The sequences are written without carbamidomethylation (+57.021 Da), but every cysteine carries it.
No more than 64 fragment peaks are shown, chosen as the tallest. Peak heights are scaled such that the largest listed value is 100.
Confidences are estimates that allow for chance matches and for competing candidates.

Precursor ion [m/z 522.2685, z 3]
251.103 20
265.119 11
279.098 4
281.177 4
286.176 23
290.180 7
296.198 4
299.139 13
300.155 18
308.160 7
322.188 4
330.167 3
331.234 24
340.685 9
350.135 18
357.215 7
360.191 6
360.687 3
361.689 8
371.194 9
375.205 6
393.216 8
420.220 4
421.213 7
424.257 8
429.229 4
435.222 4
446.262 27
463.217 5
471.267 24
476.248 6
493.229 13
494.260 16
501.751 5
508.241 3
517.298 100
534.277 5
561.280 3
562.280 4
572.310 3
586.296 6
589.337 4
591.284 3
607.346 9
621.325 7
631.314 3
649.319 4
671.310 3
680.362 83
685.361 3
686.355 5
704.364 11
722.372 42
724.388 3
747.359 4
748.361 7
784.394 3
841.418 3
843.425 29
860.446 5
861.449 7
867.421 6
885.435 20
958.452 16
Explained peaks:
331.234	y3 +LAK
446.262	y4 +D
517.298	y5 +A
680.362	y6 +Y
340.685	y6 2+
843.425	y7 +Y
958.452	y8 +D
393.216	b3 +TKY
494.260	b4 +T
607.346	b5 +L
722.372	b6 +D
361.689	b6 2+
885.435	b7 +Y
375.205	b3-H2O
476.248	b4-H2O
589.337	b5-H2O
704.364	b6-H2O
867.421	b7-H2O
251.103	DY-CO internal
265.119	YT internal
279.098	DY internal
300.155	ADL internal
330.167	TLD internal
350.135	YAD internal
371.194	ADLA internal
463.217	YADL internal
493.229	YTLD internal
Proposed peptides:
1. TKYTLDYYADLAK - 99%
Modified residues: none
Theoretical neutral mass: 1563.7821 Da
Error: +1.0 ppm
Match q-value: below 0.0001
Source protein: Pyruvate carboxylase (pyc, Q1D5L2)
Residues: 692-704
Protein's organism: Myxococcus xanthus
Observed mass: 1563.784 Da
Order not fixed by the main ion series: T1-Y3, L11-K13

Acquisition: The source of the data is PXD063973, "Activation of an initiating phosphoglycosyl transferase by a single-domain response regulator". Organism(s): Myxococcus xanthus DK 1622. Conditions of this sample: strain: DK1622 background; material: cells. The digesting enzyme was trypsin. MS instrument: Orbitrap Exploris 480 | fragmentation: HCD.